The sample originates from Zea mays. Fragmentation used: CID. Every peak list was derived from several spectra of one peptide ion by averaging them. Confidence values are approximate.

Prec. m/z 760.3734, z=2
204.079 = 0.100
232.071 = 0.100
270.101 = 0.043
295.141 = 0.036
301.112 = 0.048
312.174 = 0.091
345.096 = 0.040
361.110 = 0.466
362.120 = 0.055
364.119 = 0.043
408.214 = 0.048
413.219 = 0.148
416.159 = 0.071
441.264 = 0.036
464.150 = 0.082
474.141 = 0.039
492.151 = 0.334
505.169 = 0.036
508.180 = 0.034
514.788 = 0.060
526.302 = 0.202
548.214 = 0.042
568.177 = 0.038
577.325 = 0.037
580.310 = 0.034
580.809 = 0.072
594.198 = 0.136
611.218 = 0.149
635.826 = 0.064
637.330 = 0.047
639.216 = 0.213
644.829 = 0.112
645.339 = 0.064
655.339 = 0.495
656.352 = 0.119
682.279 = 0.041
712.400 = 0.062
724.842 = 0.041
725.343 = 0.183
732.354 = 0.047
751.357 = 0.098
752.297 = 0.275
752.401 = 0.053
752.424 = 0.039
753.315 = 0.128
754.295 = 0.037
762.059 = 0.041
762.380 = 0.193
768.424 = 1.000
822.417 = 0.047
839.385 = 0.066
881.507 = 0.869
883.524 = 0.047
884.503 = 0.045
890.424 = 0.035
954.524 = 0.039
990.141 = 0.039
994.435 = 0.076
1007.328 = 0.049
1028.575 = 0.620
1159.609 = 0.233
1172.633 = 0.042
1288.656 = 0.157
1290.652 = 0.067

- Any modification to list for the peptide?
  Yes, the following: carbamidomethylation on C2.

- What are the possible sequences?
  AC[Carbamidomethyl]EMFILELTHR 99%

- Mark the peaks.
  {"204.079": "a2", "232.071": "b2", "312.174": "y2", "361.110": "b3", "362.120": "b3 13C", "413.219": "y3", "464.150": "a4", "474.141": "b4-H2O", "492.151": "b4", "514.788": "y8 2+", "526.302": "y4", "568.177": "internal C[Carbamidomethyl]EMF", "580.310": "y9 2+", "611.218": "a5", "635.826": "y10-H2O 2+", "637.330": "y5-H2O", "639.216": "b5", "644.829": "y10 2+", "645.339": "y10 2+ 13C", "655.339": "y5", "656.352": "y5 13C", "724.842": "y11 2+", "751.357": "parent-H2O 2+", "752.297": "b6", "768.424": "y6", "881.507": "y7", "994.435": "b8", "1028.575": "y8", "1159.609": "y9", "1288.656": "y10"}

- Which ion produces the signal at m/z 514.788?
  The peak at m/z 514.788 is assigned to y8 2+, which represents the last 8 residues (FILELTHR), charge 2+.

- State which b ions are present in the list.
  b2, b3, b4, b5, b6 and b8.

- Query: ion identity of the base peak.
  m/z 768.424: y6, the last 6 residues (LELTHR), charge 1+.

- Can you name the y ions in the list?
  y2, y3, y4, y5, y6, y7, y8, y9, y10 and y11.